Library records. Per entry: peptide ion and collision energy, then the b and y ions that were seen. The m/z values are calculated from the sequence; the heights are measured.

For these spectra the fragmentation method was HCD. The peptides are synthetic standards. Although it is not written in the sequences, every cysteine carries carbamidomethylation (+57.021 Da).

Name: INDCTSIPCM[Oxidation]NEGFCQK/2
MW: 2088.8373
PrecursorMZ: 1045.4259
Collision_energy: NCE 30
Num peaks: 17
228.134 7 b2
275.171 3 y2
343.161 16 b3
435.202 12 y3
503.192 5 b4
582.270 9 y4
639.292 27 y5
643.752 8 y10++
691.272 6 b6
768.334 10 y6
804.356 2 b7
882.377 10 y7
1029.413 3 y8
1189.443 3 y9
1286.496 100 y10
1399.580 3 y11
1486.612 3 y12

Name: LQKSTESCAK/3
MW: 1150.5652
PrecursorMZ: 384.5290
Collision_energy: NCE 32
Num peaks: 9
147.113 79 y1
218.150 44 y2
242.150 15 b2
378.181 38 y3
465.213 90 y4
503.237 10 b9++
594.255 37 y5
695.303 43 y6
782.335 100 y7

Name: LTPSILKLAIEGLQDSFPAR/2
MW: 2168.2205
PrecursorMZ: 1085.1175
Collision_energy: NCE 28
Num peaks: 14
175.119 78 y1
343.209 56 y3
512.308 12 b5
577.309 79 y5
625.392 45 b6
692.336 37 y6
820.395 17 y7
866.571 60 b8
937.608 50 b9
990.500 98 y9
1119.543 70 y10
1232.627 49 y11
1303.664 100 y12
1416.748 60 y13

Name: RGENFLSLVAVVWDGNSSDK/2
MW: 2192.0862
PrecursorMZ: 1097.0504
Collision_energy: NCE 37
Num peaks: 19
147.113 49 y1
262.140 40 y2
343.172 13 b3
349.172 46 y3
436.204 65 y4
544.298 24 b10++
607.268 100 y6
717.368 24 b6
722.295 55 y7
804.400 26 b7
908.374 60 y8
917.484 56 b8
1007.443 53 y9
1016.552 41 b9
1087.589 80 b10
1177.548 18 y11
1186.658 85 b11
1285.726 64 b12
1586.833 50 b14

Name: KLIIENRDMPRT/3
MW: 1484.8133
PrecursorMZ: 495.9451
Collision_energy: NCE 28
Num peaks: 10
120.066 23 y1
242.186 7 b2
355.270 3 b3
373.219 2 y3
445.219 13 y7++
504.260 8 y4
509.740 7 y8++
566.282 26 y9++
622.824 92 y10++
679.366 100 y11++

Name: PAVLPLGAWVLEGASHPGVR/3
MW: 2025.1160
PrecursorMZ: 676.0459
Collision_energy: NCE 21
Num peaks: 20
175.119 1 y1
268.166 28 b3
381.250 32 b4
390.709 1 y8++
428.262 4 y4
511.773 2 y10++
565.320 2 y5
652.353 3 y6
718.376 6 y14++
719.445 2 b8
774.918 3 y15++
780.411 5 y8
799.938 4 b16++
823.444 100 y16++
879.986 26 y17++
905.524 2 b9
909.454 4 y9
929.520 23 y18++
965.039 7 y19++
1022.538 2 y10

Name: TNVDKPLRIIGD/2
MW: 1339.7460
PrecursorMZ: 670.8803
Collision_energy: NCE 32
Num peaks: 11
216.098 70 b2
315.166 6 b3
430.193 9 b4
456.287 8 y8++
462.767 7 b8++
575.851 9 b10++
620.356 9 y11++
783.472 100 y7
911.567 38 y8
1026.594 33 y9
1125.663 15 y10

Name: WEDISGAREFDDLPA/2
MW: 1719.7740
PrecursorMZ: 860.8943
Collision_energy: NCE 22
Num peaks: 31
187.108 100 y2
300.192 4 y3
316.129 5 b2
415.219 1 y4
431.156 4 b3
530.246 1 y5
544.240 2 b4
589.278 1 y11++
596.275 1 b10++
631.272 1 b5
653.789 1 b11++
677.314 1 y6
688.294 1 b6
711.302 16 b12++
759.331 3 b7
767.844 15 b13++
767.855 15 y14++
816.370 5 b14++
915.432 1 b8
962.458 1 y8
1033.495 1 y9
1044.474 1 b9
1090.516 3 y10
1177.548 5 y11
1191.543 2 b10
1290.632 1 y12
1306.570 2 b11
1405.659 3 y13
1421.597 7 b12
1534.681 46 b13
1534.702 46 y14

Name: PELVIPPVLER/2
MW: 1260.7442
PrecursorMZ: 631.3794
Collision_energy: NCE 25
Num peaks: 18
175.119 1 y1
227.103 19 b2
340.187 25 b3
355.713 2 y6++
412.255 1 y7++
417.246 1 y3
439.255 41 b4
518.332 1 y9++
552.339 35 b5
613.367 2 y5
649.392 1 b6
710.420 100 y6
823.504 30 y7
922.572 15 y8
958.597 1 b9
1035.656 14 y9
1087.640 1 b10
1164.699 1 y10

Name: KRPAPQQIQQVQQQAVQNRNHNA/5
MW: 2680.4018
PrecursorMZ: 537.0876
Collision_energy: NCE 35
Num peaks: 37
204.098 11 y2
227.150 1 b4++
269.493 1 b7+++
275.677 5 b5++
285.203 10 b2
307.187 2 b8+++
339.706 11 b6++
341.157 8 y3
349.873 11 b9+++
363.176 1 y6++
392.560 5 b10+++
403.735 72 b7++
425.582 1 b11+++
427.205 12 y7++
427.213 12 y11+++
453.293 11 b4
455.200 4 y4
460.277 71 b8++
476.739 16 y8++
512.258 36 y9++
524.307 100 b9++
576.287 22 y10++
588.336 95 b10++
611.301 6 y5
637.870 26 b11++
640.316 23 y11++
701.899 6 b12++
704.345 15 y12++
725.344 11 y6
753.880 3 y13++
806.463 13 b7
853.402 17 y7
919.547 7 b8
952.471 9 y8
1023.508 10 y9
1047.606 4 b9
1151.566 2 y10

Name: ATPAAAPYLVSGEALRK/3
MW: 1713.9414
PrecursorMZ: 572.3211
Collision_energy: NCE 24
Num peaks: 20
147.113 1 y1
173.092 16 b2
341.182 2 b4
380.719 3 y7++
412.219 1 b5
416.298 1 y3
430.253 2 y8++
486.795 1 y9++
487.335 1 y4
616.378 1 y5
616.854 14 y11++
652.372 13 y12++
673.399 4 y6
687.891 34 y13++
723.409 20 y14++
760.431 10 y7
771.936 100 y15++
859.500 3 y8
972.584 1 y9
1232.700 4 y11

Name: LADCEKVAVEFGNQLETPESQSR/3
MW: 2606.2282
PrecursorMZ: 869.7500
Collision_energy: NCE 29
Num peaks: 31
175.119 3 y1
185.128 5 b2
262.151 5 y2
300.155 6 b3
352.172 16 y6++
390.210 4 y3
402.696 5 y7++
460.186 3 b4
477.242 16 y4
589.229 5 b5
606.284 4 y5
660.319 3 b12++
703.337 100 y6
717.324 13 b6
717.340 13 b13++
781.369 32 b14++
804.385 72 y7
816.392 20 b7
837.911 10 b15++
860.910 4 y15++
887.429 17 b8
933.427 89 y8
986.498 24 b9
1046.511 45 y9
1115.540 27 b10
1174.570 4 y10
1262.609 10 b11
1319.630 4 b12
1345.634 3 y12
1433.673 6 b13
1492.703 4 y13

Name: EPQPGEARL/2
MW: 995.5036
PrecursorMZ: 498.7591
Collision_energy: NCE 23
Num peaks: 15
132.102 1 y1
227.103 1 b2
273.156 1 y5++
288.203 5 y2
321.682 25 y6++
355.161 4 b3
359.240 21 y3
385.711 7 y7++
433.212 1 b8++
434.238 3 y8++
488.283 4 y4
545.304 11 y5
638.278 1 b6
642.357 100 y6
770.416 5 y7

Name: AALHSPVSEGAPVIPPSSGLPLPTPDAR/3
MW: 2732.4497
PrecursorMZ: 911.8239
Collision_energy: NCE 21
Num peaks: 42
246.156 2 y2
328.672 1 y6++
433.740 4 y8++
458.236 2 y4
475.241 1 b10++
480.257 1 b5
490.282 1 y9++
510.759 4 b11++
559.283 9 y5
559.285 9 b12++
608.820 17 b13++
654.351 1 y13++
656.336 7 y6
665.362 13 b14++
676.378 1 b7
702.878 100 y14++
713.888 2 b15++
759.420 5 y15++
763.410 1 b8
805.930 1 b17++
849.446 1 b18++
857.480 7 y17++
866.473 15 y8
877.957 1 b19++
892.452 1 b9
921.510 1 y19++
934.499 5 b20++
949.474 1 b10
983.026 1 b21++
1020.511 16 b11
1036.579 2 y10
1039.568 1 b22++
1123.611 1 y11
1138.618 1 b24++
1210.643 1 y12
1216.632 8 b13
1307.695 3 y13
1329.716 36 b14
1331.714 7 y27++
1404.748 28 y14
1517.832 1 y15
1867.991 1 b20